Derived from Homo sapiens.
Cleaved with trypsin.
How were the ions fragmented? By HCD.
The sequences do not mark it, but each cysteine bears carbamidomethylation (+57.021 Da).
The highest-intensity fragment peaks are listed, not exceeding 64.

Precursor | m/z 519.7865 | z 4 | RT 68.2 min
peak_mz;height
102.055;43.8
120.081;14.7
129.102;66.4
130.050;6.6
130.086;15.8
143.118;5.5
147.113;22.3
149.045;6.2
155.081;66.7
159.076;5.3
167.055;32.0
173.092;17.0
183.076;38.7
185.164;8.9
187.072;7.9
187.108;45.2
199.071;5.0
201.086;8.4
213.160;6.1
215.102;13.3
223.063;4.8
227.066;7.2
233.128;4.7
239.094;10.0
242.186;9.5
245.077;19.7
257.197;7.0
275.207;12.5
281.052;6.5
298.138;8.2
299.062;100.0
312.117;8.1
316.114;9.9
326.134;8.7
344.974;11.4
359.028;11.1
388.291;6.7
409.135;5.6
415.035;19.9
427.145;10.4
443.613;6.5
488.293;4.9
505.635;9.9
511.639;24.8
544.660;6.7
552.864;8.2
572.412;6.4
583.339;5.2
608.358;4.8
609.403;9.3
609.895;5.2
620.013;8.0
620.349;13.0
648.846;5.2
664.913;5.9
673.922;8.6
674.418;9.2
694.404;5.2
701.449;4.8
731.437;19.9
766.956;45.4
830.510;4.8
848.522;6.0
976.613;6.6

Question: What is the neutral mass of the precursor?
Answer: The expression (m/z − 1.00728) × 4 evaluates to 2075.117 Da.

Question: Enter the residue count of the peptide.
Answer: The peptide is 18 residues long.

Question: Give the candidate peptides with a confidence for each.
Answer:
* EAEDVADEIKKFEALIKK - very strong

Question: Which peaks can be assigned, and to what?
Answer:
y1-H2O 129.102
y13++ 766.956
a1 102.055
b2-H2O 183.076
y13+++ 511.639
y1 147.113
y12++ 731.437
a2 173.092
y1-NH3 130.086
Imm-F 120.081
y2 275.207
b4-H2O 427.145
int(AED) 316.114
y10++ 609.403
y11++ 13C 674.418
y11++ 673.922
b2 201.086
y9++ 552.864
b3-H2O 312.117
y2-H2O 257.197
y3 388.291
y14+++ 544.660
y8 976.613
y5 572.412
y7 848.522
y11-H2O++ 664.913
y7-H2O 830.510
y6 701.449

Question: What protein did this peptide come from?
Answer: Sperm flagellar protein 2 (SPEF2, Q9C093), residues 240 to 257.

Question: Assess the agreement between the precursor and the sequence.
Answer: Calc. m/z 519.7860, error +0.9 ppm.